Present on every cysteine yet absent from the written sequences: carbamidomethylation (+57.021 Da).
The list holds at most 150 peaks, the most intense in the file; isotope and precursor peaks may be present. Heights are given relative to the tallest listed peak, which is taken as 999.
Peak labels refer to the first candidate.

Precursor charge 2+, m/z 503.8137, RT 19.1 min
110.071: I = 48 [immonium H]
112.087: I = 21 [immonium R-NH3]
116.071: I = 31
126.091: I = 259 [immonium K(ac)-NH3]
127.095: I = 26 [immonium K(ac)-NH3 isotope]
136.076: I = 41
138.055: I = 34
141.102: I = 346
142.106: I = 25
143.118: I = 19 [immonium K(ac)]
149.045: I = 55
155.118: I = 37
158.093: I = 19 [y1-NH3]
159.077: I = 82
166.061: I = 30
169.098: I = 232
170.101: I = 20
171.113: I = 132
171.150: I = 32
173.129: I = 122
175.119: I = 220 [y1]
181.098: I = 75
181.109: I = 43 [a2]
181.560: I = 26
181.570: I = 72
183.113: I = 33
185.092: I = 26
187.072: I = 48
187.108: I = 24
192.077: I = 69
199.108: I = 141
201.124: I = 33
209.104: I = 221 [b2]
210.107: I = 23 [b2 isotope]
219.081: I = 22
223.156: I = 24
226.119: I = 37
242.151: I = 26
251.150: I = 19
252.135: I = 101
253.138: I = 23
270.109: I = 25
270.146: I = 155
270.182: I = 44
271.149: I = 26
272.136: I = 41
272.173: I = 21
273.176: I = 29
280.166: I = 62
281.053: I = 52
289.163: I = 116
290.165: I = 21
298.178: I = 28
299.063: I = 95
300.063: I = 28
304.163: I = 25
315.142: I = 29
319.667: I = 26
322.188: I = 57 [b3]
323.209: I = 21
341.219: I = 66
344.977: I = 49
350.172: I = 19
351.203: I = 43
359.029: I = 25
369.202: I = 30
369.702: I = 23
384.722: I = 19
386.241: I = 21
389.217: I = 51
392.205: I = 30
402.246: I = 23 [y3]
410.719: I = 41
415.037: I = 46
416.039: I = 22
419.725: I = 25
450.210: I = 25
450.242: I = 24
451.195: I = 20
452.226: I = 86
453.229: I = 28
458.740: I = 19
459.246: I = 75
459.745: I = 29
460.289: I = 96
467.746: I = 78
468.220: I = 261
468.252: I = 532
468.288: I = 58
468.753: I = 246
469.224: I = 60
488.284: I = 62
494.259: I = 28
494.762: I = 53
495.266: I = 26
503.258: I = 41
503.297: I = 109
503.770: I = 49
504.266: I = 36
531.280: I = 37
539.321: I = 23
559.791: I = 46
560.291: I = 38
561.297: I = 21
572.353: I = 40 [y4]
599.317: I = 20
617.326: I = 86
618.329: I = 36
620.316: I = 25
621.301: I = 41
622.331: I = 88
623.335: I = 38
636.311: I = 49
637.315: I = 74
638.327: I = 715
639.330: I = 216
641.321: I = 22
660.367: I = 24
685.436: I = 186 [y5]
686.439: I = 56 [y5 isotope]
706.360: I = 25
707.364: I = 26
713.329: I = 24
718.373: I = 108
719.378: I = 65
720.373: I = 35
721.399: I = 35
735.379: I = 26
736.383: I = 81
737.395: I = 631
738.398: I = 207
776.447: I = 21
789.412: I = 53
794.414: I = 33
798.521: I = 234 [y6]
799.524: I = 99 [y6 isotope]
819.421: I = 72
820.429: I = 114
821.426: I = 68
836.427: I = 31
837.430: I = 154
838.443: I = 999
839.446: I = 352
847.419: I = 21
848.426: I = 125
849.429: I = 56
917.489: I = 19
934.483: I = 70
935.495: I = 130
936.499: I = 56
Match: AHIIK[Acetyl]QVR
Conf.: 90%
PTMs: acetylation on K5 | Formula: C45H79N15O11 | Monoisotopic mass: 1005.6083 Da | Bonds covered: 5 of 7 | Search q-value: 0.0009 | Source protein: Protein JSN1 (JSN1, P47135) | Taxon: Saccharomyces cerevisiae
Another precursor seems to contribute: DATTEVVDR (2+, m/z 503.25): b2 187.072, y3 389.217, y4 488.284, y5 617.326, y6 718.373, y7 819.421

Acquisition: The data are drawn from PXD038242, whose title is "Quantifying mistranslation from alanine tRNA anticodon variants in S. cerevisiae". Species of origin: Saccharomyces cerevisiae. Recorded for this sample: material: cells; medium: medium lacking leucine and uracil. Enzymatic digestion was performed using trypsin. The mass spectrometer used was Orbitrap Eclipse, with HCD as the fragmentation method.